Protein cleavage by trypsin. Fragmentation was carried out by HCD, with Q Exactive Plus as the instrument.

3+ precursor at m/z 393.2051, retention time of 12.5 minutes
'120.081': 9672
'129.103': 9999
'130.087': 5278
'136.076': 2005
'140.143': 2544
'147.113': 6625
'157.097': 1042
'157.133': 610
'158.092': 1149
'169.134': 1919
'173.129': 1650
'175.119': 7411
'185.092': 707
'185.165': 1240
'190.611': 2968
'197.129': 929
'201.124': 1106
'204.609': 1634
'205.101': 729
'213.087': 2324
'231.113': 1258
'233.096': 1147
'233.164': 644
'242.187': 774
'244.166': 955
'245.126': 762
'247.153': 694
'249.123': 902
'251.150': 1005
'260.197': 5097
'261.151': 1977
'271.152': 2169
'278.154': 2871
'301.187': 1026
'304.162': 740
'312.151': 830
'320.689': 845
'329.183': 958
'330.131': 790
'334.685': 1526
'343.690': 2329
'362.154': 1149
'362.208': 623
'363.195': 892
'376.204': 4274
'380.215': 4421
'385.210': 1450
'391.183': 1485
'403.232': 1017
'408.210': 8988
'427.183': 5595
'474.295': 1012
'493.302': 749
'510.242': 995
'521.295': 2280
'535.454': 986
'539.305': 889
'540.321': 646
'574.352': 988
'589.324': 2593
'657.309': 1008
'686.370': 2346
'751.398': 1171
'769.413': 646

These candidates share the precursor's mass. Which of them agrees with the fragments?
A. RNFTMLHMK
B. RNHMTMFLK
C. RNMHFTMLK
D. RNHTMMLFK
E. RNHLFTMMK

E
The b and y ion matches total 3 for A, 5 for B, 3 for C, 4 for D and 13 for E.

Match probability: 99%
Labelled peaks:
y1+ +K: 147.113
y2+ +M: 278.154
y3++ +M: 205.101
y4+ +T: 510.242
y5+ +F: 657.309
b2+ +RN: 271.152
b3+ +H: 408.210
b3++: 204.609
b4+ +L: 521.295
b4++: 261.151
b5++ +F: 334.685
b6+ +T: 769.413
b6++: 385.210
y1-H2O+: 129.103
y1-NH3+: 130.087
b3-NH3+: 391.183
b6-H2O+: 751.398
b6-H2O++: 376.204
a3+: 380.215
a4+: 493.302
int(FT-H2O): 231.113
int(TM): 233.096
int(FT): 249.123
int(HL): 251.150
int(LFT): 362.208
Imm-F: 120.081